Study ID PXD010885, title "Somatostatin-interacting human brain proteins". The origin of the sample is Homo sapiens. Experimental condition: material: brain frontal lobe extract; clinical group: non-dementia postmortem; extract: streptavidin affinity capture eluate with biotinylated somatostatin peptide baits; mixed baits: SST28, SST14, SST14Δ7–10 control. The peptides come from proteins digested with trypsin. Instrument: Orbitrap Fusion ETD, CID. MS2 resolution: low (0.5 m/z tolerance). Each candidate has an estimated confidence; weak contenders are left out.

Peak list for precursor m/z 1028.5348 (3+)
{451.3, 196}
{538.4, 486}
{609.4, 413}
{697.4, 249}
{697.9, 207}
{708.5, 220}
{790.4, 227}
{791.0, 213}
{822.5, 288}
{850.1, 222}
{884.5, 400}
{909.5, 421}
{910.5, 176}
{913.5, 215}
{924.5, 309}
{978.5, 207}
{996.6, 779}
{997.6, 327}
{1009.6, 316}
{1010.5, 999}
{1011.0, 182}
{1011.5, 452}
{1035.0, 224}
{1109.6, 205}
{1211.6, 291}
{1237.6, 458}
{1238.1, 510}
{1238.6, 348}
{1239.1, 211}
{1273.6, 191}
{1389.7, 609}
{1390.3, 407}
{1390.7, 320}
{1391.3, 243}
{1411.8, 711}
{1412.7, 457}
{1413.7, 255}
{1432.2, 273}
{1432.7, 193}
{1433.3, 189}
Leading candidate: (+304.21)-M(+15.99)SGDLSSNVTVSVTSSTISSNVASK(+304.21) picked at isotope +1 - 80%; (+304.21)-M(+15.99)SGDLSSN(+0.98)VTVSVTSSTISSNVASK(+304.21) - 5%; none of these - 15%
Taxon: Homo sapiens
Ions assigned, assuming the first: 451.3 is y(1); 538.4 is y(2); 609.4 is y(3); 708.5 is y(4); 790.4 is b(13)-18^2; 822.5 is y(5); 850.1 is b(14)^2; 884.5 is b(15)-18^2; 909.5 is y(6); 910.5 is y(6) M+1; 978.5 is b(17)-18^2 or y(7)-18; 996.6 is y(7); 997.6 is y(7) M+1; 1109.6 is y(8); 1211.6 is b(9); 1238.1 is b(22)^2; 1273.6 is b(23)^2; 1411.8 is b(11); 1412.7 is b(11) M+1